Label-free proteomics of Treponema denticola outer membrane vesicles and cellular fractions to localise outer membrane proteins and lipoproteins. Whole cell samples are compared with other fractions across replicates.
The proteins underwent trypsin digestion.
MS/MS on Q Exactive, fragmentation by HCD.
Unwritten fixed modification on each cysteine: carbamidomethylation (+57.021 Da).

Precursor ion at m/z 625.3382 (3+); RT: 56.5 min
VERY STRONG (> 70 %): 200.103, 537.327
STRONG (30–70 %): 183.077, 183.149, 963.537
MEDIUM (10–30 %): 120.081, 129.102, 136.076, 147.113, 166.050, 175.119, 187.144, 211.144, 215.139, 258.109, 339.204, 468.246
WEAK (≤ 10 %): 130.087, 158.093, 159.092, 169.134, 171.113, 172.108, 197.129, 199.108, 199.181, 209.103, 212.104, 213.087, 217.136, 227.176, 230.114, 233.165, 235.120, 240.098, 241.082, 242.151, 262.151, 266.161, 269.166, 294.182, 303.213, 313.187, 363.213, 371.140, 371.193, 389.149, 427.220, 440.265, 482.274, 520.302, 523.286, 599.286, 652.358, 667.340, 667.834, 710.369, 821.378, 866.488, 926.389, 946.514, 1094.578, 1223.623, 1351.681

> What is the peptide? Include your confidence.
AQIPIQEMPTLDPHKR (prob. 99%)

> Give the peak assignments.
158.093 y1-NH3, 171.113 internal PT-CO, 172.108 a2, 175.119 y1, 183.077 b2-NH3, 183.149 internal IP-CO, 187.144 internal TL-CO, 197.129 internal TL-H2O, 199.108 internal PT, 200.103 b2, 211.144 internal IP, 213.087 internal DP, 215.139 internal TL, 230.114 internal QE-CO, 235.120 internal PH, 240.098 internal QE-H2O, 242.151 internal QI, 258.109 internal QE, 266.161 internal HK, 269.166 y4 2+, 303.213 y2, 313.187 b3, 339.204 internal QIP, 363.213 internal PHK, 371.140 internal QEM-H2O, 371.193 internal IQE, 389.149 internal QEM, 427.220 internal PTLD, 468.246 internal PIQE, 482.274 y8 2+, 520.302 y4-NH3, 537.327 y4, 599.286 internal PIQEM, 652.358 y5, 667.340 y11-H2O 2+, 667.834 y11-NH3 2+, 866.488 y7, 946.514 y8-NH3, 963.537 y8, 1094.578 y9, 1223.623 y10, 1351.681 y11